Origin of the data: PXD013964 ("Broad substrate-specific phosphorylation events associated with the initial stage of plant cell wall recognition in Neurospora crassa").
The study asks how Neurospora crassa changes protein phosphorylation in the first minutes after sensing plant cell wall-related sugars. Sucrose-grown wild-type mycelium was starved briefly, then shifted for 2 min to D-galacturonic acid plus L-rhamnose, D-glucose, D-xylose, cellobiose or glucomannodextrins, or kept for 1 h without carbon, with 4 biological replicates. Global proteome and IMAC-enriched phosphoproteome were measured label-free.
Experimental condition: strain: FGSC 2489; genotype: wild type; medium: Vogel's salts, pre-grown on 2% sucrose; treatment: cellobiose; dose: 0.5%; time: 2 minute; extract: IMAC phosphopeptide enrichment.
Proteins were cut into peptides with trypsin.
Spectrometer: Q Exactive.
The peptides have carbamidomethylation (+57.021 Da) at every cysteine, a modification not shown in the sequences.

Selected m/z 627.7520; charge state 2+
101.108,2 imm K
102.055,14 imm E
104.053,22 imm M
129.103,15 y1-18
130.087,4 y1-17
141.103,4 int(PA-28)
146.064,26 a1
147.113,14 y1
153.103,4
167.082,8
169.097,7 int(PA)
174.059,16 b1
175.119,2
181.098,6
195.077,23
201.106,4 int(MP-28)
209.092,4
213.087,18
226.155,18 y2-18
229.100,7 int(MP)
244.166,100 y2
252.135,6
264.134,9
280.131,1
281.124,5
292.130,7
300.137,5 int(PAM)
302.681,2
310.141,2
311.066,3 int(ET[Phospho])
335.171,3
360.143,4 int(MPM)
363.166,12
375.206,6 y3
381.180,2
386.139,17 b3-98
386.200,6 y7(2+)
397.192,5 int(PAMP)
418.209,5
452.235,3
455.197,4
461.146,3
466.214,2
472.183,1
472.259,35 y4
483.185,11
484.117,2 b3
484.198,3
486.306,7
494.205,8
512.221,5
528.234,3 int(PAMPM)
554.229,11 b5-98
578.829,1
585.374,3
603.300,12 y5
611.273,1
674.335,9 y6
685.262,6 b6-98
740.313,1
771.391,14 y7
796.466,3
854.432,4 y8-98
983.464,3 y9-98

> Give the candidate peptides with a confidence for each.
#1 [Acetyl]-MET[Phospho]PAMPMPK (prob. 99%)

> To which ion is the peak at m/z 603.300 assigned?
The signal at m/z 603.300 is annotated y5: the last 5 residues (MPMPK), charge 1+.